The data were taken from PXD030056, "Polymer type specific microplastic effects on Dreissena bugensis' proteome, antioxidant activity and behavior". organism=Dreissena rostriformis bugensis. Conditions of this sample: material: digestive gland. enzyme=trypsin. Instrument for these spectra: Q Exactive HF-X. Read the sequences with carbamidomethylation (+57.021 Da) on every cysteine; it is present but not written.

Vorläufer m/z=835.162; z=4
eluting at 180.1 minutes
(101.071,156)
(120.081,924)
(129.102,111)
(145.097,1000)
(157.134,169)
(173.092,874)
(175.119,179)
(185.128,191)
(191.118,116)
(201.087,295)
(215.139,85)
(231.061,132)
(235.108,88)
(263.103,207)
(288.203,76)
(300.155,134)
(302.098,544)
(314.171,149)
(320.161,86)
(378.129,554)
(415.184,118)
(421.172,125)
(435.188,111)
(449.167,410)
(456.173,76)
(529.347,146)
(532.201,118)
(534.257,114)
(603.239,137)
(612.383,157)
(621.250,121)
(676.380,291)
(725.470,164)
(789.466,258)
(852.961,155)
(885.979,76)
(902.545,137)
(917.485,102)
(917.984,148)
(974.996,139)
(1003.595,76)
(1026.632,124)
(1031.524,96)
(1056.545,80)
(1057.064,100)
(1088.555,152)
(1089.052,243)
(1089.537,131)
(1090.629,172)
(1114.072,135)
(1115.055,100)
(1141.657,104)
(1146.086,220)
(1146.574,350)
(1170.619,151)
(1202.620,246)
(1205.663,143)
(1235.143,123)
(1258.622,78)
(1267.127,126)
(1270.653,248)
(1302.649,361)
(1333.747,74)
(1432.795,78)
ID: TAFDDAIAELDNLDEHAYKDSTLIM(+15.99)QLLR
Posterior probability: 0.99
From protein: 14-3-3 domain-containing protein (DPMN_062437, A0A9D4C8W1); Location: 193-221; Observed mass: 3336.619 Da
Interpreted peaks: 101.071 [imm(Q)] | 120.081 [imm(F)] | 145.097 [a2] | 157.134 [internal AI-CO] | 173.092 [b2] | 175.119 [y1] | 185.128 [internal AI] | 201.087 [internal AE] | 215.139 [internal TL] | 231.061 [internal DD] | 235.108 [internal AY] | 263.103 [internal FD] | 288.203 [y2] | 300.155 [internal DAI] | 302.098 [internal DDA] | 314.171 [internal IAE] | 320.161 [b3] | 378.129 [internal FDD] | 415.184 [internal DDAI] | 435.188 [b4] | 449.167 [internal AFDD] | 529.347 [y4] | 532.201 [b5-H2O] | 603.239 [b6-H2O] | 612.383 [y5-CH4SO] | 621.250 [b6] | 676.380 [y5] | 725.470 [y6-CH4SO] | 789.466 [y6] | 852.961 [y14(2+)] | 902.545 [y7] | 917.485 [y15(2+)] | 917.984 [y15(2+) 13C] | 974.996 [y16(2+)] | 1003.595 [y8] | 1026.632 [y9-CH4SO] | 1031.524 [y17(2+)] | 1088.555 [y18(2+)] | 1089.052 [y18(2+) 13C] | 1090.629 [y9] | 1114.072 [y19-CH4SO(2+)] | 1141.657 [y10-CH4SO] | 1146.086 [y19(2+)] | 1170.619 [y20-CH4SO(2+)] | 1202.620 [y20(2+)] | 1205.663 [y10] | 1235.143 [y21-CH4SO(2+)] | 1258.622 [y21-NH3(2+)] | 1267.127 [y21(2+)] | 1270.653 [y22-CH4SO(2+)] | 1302.649 [y22(2+)] | 1333.747 [y11]